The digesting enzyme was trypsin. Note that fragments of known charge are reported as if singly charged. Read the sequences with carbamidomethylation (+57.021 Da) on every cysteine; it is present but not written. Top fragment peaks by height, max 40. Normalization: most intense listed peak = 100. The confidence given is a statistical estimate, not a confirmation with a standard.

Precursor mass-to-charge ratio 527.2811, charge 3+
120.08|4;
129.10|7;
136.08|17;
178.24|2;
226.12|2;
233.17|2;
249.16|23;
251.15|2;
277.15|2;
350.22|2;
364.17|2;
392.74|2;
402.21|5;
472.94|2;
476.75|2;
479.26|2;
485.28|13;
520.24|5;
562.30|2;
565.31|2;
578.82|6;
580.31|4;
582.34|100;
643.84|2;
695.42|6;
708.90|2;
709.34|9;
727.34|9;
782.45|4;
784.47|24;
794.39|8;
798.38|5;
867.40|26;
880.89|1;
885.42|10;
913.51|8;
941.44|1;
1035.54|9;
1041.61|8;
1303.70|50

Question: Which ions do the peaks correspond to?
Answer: 485.28 is y4 | 582.34 is y5 | 695.42 is y6 | 782.45 is y7 | 251.15 is b2 | 350.22 is b3 | 479.26 is b4 | 580.31 is b5 | 727.34 is b6 | 364.17 is b6++ | 798.38 is b7 | 885.42 is b8 | 565.31 is y5-NH3 | 562.30 is b5-H2O | 709.34 is b6-H2O | 867.40 is b8-H2O

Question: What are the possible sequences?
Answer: IHVETM[Oxidation]ASLPPNVR [confident, 99%]

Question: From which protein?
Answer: Nucleosome assembly protein 1-like 1 isoform X1 (LOC113499831, A0A7E5W7I0, Trichoplusia ni), residues 51 to 64.

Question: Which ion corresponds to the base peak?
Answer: mz=582.34; ion=y5; description=the last 5 residues (PPNVR), charge 1+